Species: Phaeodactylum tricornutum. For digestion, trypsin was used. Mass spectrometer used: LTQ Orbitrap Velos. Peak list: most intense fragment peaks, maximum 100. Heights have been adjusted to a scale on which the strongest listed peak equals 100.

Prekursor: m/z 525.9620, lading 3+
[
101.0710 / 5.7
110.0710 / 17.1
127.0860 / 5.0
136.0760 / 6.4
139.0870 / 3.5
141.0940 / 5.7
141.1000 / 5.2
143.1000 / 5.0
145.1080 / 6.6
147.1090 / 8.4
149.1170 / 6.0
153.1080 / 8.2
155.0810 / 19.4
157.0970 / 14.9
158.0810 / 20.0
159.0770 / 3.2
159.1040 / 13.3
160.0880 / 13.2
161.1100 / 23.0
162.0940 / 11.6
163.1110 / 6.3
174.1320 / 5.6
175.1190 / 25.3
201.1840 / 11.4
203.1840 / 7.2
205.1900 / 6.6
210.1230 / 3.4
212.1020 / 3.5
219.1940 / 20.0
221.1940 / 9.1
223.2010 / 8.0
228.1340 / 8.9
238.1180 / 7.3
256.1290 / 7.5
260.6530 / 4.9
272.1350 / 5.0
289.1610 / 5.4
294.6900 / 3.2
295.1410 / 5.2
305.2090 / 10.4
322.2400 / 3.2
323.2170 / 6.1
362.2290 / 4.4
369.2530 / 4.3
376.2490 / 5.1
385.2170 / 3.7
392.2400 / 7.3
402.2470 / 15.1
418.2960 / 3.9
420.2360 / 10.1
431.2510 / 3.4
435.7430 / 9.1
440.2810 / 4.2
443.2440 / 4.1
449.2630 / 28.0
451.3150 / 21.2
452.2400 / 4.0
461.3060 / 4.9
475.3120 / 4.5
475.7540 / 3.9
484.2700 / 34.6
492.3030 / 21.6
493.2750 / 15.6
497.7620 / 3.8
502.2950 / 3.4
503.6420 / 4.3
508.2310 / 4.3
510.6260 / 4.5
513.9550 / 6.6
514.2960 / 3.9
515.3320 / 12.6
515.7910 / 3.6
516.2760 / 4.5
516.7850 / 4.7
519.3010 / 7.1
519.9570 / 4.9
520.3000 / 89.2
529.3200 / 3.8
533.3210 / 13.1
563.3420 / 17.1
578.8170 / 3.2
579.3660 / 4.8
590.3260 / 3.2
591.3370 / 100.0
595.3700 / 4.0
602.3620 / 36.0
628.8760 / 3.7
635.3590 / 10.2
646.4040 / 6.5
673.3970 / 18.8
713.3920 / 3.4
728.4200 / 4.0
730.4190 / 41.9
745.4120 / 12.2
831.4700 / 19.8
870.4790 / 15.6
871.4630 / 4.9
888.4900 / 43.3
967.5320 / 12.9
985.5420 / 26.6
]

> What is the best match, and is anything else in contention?
[+304.2054]-SGAAPGTGASLLNR, very high

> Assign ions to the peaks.
| m/z | ion |
|---|---|
| 127.09 | int. PG-28 |
| 155.08 | int. PG |
| 159.08 | int. GT |
| 175.12 | y1 |
| 228.13 | int. LN |
| 238.12 | int. PGT-18 |
| 256.13 | int. PGT |
| 272.14 | y2-17 |
| 289.16 | y2 |
| 385.22 | y3-17 |
| 392.24 | b1 |
| 402.25 | y3 |
| 431.25 | b2-18 |
| 435.74 | y9-18^2+ |
| 449.26 | b2 |
| 484.27 | y10-18^2+ |
| 492.30 | a3 |
| 493.28 | y10^2+ |
| 502.30 | b3-18 |
| 515.33 | y4 |
| 519.96 | precursor-18^3+ |
| 520.30 | b3 |
| 563.34 | a4 |
| 591.34 | b4 |
| 602.36 | y5 |
| 673.40 | y6 |
| 713.39 | y7-17 |
| 730.42 | y7 |
| 745.41 | b6 |
| 831.47 | y8 |
| 870.48 | y9-18 |
| 871.46 | y9-17 |
| 888.49 | y9 |
| 967.53 | y10-18 |
| 985.54 | y10 |